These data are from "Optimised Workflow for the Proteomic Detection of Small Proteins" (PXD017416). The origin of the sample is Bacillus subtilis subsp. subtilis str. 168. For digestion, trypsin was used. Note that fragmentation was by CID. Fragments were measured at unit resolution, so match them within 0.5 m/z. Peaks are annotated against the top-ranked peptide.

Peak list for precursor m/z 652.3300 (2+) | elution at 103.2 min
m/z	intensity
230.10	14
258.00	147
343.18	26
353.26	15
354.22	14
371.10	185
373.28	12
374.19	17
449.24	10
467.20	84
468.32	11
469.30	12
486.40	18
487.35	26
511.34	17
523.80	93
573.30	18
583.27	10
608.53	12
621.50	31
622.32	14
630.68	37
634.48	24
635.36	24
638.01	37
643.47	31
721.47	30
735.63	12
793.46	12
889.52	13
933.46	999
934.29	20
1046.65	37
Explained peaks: 721.47 is y6; 933.46 is y8; 467.20 is y8++; 1046.65 is y9; 523.80 is y9++; 258.00 is b2; 371.10 is b3; 793.46 is b7; 343.18 is a3; 643.47 is parent-H2O++; 934.29 is y8 isotope
Rank 1: [Carbamyl]-DVLPDPIYNSK [moderate, 80%]
Neutral mass: 1302.645 Da